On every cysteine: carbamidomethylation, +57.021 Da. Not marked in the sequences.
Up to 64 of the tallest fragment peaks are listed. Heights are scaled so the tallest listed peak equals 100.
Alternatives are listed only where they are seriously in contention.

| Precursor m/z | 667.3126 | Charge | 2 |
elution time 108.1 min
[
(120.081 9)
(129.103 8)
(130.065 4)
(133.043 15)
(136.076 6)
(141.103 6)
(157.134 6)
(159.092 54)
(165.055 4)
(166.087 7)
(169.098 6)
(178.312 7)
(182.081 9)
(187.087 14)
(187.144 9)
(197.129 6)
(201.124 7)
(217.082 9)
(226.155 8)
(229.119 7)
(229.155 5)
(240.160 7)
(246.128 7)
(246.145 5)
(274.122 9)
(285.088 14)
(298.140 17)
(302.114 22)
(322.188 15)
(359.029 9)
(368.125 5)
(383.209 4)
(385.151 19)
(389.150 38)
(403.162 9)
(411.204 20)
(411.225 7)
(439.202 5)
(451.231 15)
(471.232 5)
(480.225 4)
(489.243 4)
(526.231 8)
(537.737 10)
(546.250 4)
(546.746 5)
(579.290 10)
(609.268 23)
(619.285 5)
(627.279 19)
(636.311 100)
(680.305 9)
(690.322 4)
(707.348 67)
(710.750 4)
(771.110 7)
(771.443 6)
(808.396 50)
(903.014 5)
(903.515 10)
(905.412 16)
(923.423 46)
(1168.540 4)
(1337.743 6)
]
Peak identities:
166.087 y1
322.188 y2
451.231 y3
579.290 y4
636.311 y5
707.348 y6
808.396 y7
923.423 y8
411.204 b3
526.231 b4
627.279 b5
1168.540 b10
619.285 y5-NH3
690.322 y6-NH3
905.412 y8-H2O
546.250 y9-H2O++
546.746 y9-NH3++
609.268 b5-H2O
680.305 b6-H2O
197.129 a2
383.209 a3
217.082 internal DT
302.114 internal WD
385.151 internal WDT-H2O
403.162 internal WDT
471.232 internal GQER
120.081 imm(F)
159.092 imm(W)
Plausible peptides:
#1 [-17.0265]-QIWDTAGQERF (more likely than not, 70%)
#2 [-17.0265]-QLWDTAGQERF (less likely, 30%)
The I/L forms fit the peaks equally well.

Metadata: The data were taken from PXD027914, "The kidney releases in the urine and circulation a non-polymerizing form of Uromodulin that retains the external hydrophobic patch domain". Species sampled: Homo sapiens. Recorded for this sample: method: Orbitrap Fusion Lumos, chymotrypsin digest, EThcD. Digestion of the proteins employed chymotrypsin. Frag. method: HCD.